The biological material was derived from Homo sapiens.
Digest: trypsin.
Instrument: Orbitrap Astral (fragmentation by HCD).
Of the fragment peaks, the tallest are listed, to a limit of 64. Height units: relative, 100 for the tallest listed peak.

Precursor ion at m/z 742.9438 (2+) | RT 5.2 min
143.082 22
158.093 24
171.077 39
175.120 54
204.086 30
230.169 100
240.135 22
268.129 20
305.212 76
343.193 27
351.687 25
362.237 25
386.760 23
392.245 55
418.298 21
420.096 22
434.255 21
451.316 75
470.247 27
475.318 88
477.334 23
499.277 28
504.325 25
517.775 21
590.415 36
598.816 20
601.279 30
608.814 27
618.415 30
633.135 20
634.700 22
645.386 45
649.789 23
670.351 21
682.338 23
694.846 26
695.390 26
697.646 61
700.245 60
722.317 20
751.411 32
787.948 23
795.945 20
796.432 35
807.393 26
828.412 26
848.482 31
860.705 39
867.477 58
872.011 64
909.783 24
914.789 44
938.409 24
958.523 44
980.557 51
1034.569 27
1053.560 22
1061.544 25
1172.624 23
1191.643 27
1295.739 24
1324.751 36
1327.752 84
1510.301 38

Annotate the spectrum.
* 451.316 = y1
* 695.390 = y3
* 796.432 = y4
* 867.477 = y5
* 980.557 = y6
* 392.245 = b1
* 618.415 = b3
* 1034.569 = b7
* 477.334 = a2
* 590.415 = a3
* 305.212 = whole tag

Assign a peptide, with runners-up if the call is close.
- (tmtpro)-SLLATEDK(tmtpro)	0.99

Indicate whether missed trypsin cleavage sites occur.
The peptide contains none.